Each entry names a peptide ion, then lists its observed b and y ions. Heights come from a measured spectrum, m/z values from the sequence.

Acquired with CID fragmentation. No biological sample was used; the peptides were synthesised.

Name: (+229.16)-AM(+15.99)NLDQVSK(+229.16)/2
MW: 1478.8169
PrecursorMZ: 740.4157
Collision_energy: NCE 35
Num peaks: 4
463.308 40 y2
690.435 100 y4
790.397 60 b5
805.462 20 y5

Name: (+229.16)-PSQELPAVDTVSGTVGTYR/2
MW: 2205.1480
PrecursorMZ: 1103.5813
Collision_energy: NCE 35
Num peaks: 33
414.255 6 b2
496.251 4 y4
542.314 15 b3
578.286 1 y11^2
595.320 3 y5
627.820 3 y12^2
663.338 1 y13^2
671.356 67 b4
696.367 3 y6
753.389 4 y7
768.407 4 y15^2
784.440 60 b5
840.421 11 y8
881.493 3 b6
896.957 3 y17^2
939.489 8 y9
940.473 4 y18^2
952.530 12 b7
1040.537 100 y10
1051.599 15 b8
1155.564 17 y11
1166.625 40 b9
1254.632 4 y12
1267.673 4 b10
1325.670 4 y13
1366.742 7 b11
1422.722 65 y14
1453.774 3 b12
1535.806 15 y15
1611.843 1 b14
1664.849 6 y16
1710.911 3 b15
1792.908 1 y17

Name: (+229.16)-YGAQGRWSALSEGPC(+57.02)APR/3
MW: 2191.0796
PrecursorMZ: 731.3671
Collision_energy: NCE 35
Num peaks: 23
393.234 20 b1
431.740 30 b6^2
521.292 10 b3
600.292 30 y5
603.815 30 b9^2
649.351 20 b4
657.314 100 y6
660.357 40 b10^2
665.814 10 y12^2
703.873 50 b11^2
706.372 50 b5
768.394 80 b12^2
786.356 30 y7
796.905 40 b13^2
845.431 20 b14^2
871.923 10 y16^2
873.388 40 y8
900.434 50 y17^2
925.446 40 b15^2
960.965 50 b16^2
986.472 20 y9
1009.491 40 b17^2
1330.621 10 y12

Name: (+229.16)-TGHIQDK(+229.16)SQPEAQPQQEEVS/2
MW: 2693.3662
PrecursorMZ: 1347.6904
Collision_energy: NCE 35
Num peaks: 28
525.298 6 b3
638.382 5 b4
766.441 4 b5
816.373 19 y7
840.459 3 b11^2
875.978 3 b12^2
881.468 44 b6
940.007 10 b13^2
944.432 4 y8
988.534 3 b14^2
1052.563 16 b15^2
1085.545 1 y17^2
1116.592 6 b16^2
1181.114 18 b17^2
1182.585 2 y19^2
1238.726 6 b7
1241.564 30 y11
1245.635 69 b18^2
1295.169 100 b19^2
1325.758 6 b8
1369.623 1 y12
1453.816 53 b9
1456.655 2 y13
1679.912 17 b11
1750.949 16 b12
1813.913 39 y14
1879.007 70 b13
1928.940 7 y15

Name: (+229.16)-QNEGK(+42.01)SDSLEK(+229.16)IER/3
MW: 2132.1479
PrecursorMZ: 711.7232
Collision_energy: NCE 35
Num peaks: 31
358.229 3 b1
387.755 11 y4^2
414.724 2 b5^2
417.246 2 y3
452.277 2 y5^2
472.272 4 b2
508.819 2 y6^2
552.335 100 y7^2
559.270 2 b8^2
601.314 11 b3
609.848 3 y8^2
615.812 3 b9^2
653.364 2 y9^2
658.336 4 b4
680.333 6 b10^2
738.417 1 y10^2
766.928 18 y11^2
774.503 2 y4
828.441 5 b5
831.449 5 y12^2
858.962 9 b11^2
888.470 13 y13^2
903.546 2 y5
915.473 9 b6
980.025 34 b13^2
1016.630 1 y6
1030.500 37 b7
1103.662 3 y7
1117.532 2 b8
1305.721 1 y9
1359.659 3 b10

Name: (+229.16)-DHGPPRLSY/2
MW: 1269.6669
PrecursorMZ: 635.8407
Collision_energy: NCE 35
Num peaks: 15
318.669 2 b4^2
345.197 71 b1
366.706 2 y6^2
382.197 1 y3
445.246 15 b6^2
463.746 4 y8^2
482.256 15 b2
501.788 6 b7^2
538.298 4 y4
539.278 17 b3
545.304 23 b8^2
732.404 16 y6
733.383 5 b5
789.425 22 y7
926.484 100 y8

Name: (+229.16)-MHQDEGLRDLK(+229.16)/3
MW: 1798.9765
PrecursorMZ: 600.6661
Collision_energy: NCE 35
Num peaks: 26
249.638 1 b2^2
313.668 1 b3^2
361.211 6 b1
371.181 5 b4^2
376.276 10 y1
380.748 2 y4^2
435.702 2 b5^2
437.290 1 y5^2
464.213 7 b6^2
465.800 35 y6^2
489.360 19 y2
498.270 8 b2
520.755 2 b7^2
530.322 100 y7^2
587.835 5 y8^2
604.387 6 y3
626.328 4 b3
651.864 4 y9^2
656.319 15 b9^2
712.861 3 b10^2
720.394 19 y10^2
741.355 73 b4
870.398 18 b5
927.419 1 b6
930.593 1 y6
1059.636 1 y7

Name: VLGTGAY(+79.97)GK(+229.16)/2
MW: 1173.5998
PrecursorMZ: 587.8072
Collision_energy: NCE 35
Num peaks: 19
213.160 9 b2
270.181 4 b3
371.229 12 b4
374.186 8 y4^2
376.276 28 y1
402.696 34 y5^2
428.250 5 b5
433.297 44 y2
453.220 48 y6^2
481.731 100 y7^2
499.287 8 b6
538.273 36 y8^2
676.327 50 y3
742.317 11 b7
747.364 26 y4
799.339 6 b8
804.385 68 y5
905.433 3 y6
962.455 16 y7

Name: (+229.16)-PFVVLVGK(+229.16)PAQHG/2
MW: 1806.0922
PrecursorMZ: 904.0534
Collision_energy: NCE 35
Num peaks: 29
327.223 1 b1
341.157 1 y3
412.194 2 y4
433.756 3 y6^2
474.291 26 b2
509.247 32 y5
568.343 2 y9^2
573.360 44 b3
617.877 3 y10^2
649.934 31 b8^2
667.411 3 y11^2
672.428 60 b4
698.460 6 b9^2
733.979 21 b10^2
740.945 9 y12^2
785.512 70 b5
798.008 58 b11^2
866.505 100 y6
884.581 61 b6
923.526 88 y7
941.602 17 b7
1022.594 43 y8
1135.678 44 y9
1234.747 36 y10
1298.860 53 b8
1333.815 9 y11
1466.950 2 b10
1480.884 2 y12
1595.009 5 b11